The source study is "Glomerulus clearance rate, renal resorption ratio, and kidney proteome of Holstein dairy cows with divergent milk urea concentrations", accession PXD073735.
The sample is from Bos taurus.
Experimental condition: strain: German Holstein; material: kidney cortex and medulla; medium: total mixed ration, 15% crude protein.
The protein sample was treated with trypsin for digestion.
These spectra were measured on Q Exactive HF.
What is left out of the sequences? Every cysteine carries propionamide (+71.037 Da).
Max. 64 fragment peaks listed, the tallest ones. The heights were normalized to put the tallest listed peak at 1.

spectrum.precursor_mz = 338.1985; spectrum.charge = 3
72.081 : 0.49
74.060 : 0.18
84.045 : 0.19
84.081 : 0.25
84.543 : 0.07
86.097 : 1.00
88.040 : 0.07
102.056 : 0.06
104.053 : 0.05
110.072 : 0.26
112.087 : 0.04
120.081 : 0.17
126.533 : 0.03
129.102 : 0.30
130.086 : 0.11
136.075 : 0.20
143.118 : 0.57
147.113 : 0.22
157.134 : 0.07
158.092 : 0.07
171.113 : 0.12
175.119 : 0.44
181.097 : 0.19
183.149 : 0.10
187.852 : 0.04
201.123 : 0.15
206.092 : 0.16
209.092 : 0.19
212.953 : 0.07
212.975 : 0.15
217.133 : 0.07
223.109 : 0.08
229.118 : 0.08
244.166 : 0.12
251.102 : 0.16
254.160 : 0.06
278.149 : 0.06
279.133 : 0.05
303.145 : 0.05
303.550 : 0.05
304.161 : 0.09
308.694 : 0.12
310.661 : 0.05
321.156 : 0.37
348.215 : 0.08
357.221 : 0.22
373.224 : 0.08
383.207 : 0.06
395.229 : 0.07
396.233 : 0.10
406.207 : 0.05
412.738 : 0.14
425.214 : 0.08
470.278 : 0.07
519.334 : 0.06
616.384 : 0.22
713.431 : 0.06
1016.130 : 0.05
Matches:
1) AVEPPFKPK, probability 0.99
Modifications: none
Chemical formula: C49H77N11O12
Error: -1.6 ppm
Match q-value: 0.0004
Protein: Protein kinase C delta type (PRKCD, A0A3Q1MRR6)
Protein's organism: Bos taurus
Annotation:
147.11 y1
74.06 y1(2+)
244.17 y2
519.33 y4
616.38 y5
308.69 y5(2+)
713.43 y6
357.22 y6(2+)
171.11 b2
129.10 y1-18
130.09 y1-17
412.74 y7-18(2+)
143.12 a2
373.22 int. PFK
470.28 int. PPFK
72.08 Imm-V
84.05 Imm-E-18
84.08 Imm-K-17
102.06 Imm-E
120.08 Imm-F